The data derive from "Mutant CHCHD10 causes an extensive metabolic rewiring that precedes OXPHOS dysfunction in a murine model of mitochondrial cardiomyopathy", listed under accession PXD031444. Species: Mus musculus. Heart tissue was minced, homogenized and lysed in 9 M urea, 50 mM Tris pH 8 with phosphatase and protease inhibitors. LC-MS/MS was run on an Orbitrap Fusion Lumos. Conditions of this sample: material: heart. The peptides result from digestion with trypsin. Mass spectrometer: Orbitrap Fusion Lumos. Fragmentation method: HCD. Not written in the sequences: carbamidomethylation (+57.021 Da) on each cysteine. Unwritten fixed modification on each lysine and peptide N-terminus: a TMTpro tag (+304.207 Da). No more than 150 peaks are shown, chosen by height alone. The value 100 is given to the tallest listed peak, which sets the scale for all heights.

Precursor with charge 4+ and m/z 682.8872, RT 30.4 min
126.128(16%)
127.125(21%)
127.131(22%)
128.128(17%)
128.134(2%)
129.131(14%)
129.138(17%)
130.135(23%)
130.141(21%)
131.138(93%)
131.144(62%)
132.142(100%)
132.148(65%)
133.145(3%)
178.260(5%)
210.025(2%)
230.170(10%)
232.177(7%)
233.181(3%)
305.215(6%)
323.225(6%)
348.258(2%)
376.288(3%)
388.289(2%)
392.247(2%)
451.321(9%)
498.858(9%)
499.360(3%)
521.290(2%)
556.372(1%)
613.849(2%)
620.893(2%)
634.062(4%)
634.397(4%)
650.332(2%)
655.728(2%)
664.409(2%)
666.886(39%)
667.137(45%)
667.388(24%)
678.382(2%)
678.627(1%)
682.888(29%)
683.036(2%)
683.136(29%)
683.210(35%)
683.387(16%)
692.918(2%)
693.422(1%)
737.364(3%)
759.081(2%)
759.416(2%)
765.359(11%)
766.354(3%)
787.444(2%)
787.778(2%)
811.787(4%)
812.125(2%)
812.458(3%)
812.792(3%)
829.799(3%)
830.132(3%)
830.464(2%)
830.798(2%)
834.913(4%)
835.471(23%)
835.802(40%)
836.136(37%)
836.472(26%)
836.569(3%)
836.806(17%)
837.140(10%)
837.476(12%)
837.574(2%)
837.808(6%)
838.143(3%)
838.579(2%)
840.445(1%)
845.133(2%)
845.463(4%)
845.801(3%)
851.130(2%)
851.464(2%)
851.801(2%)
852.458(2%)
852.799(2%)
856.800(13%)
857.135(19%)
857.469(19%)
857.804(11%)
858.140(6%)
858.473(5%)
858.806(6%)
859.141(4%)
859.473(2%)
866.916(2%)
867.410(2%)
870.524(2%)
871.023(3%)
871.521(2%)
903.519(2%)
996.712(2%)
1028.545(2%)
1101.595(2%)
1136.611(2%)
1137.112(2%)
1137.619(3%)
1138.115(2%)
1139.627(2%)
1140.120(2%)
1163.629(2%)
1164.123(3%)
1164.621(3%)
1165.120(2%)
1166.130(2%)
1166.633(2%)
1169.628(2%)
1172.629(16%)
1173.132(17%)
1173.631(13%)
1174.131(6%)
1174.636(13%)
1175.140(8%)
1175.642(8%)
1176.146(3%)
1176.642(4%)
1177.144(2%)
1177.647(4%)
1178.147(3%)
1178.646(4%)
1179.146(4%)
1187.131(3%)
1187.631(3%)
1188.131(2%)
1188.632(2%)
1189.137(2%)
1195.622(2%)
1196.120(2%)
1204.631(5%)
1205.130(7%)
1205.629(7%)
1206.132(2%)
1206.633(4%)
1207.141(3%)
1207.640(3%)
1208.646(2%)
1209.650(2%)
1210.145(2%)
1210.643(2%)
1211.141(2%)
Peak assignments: 451.321 -> y1, 996.712 -> y3, 498.858 -> y3++, 556.372 -> y4++, 620.893 -> y5++, 664.409 -> y6++, 692.918 -> y7++, 392.247 -> b1, 521.290 -> b2, 650.332 -> b3, 765.359 -> b4, 866.916 -> b10++, 737.364 -> a4, 666.886 -> parent-CH4SO++++, 678.382 -> parent-H2O++++, 678.627 -> parent-NH3++++, 682.888 -> parent++++, 305.215 -> cleaved tag, 126.128 -> reporter, 127.125 -> reporter, 127.131 -> reporter, 128.128 -> reporter, 128.134 -> reporter, 129.131 -> reporter, 129.138 -> reporter, 130.135 -> reporter, 130.141 -> reporter, 131.138 -> reporter, 131.144 -> reporter, 132.142 -> reporter, 132.148 -> reporter, 133.145 -> reporter, 499.360 -> y3++ M+1, 667.137 -> parent-CH4SO++++ M+1, 667.388 -> parent-CH4SO++++ M+2, 683.136 -> parent++++ M+1, 683.387 -> parent++++ M+2, 693.422 -> y7++ M+1, 867.410 -> b10++ M+1
Candidate: SEEDM(ox)KGSEDLKK, probability 90%
Molecular formula: C92[13C]28H202N20[15N]8O39S
Calculated mass: 2727.5107 Da
Precursor error: +3.3 ppm
Bonds covered: 10 of 12
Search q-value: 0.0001
From protein: Myoglobin (Mb, P04247)
Residues the ladder does not order: M5-K6, L11-K12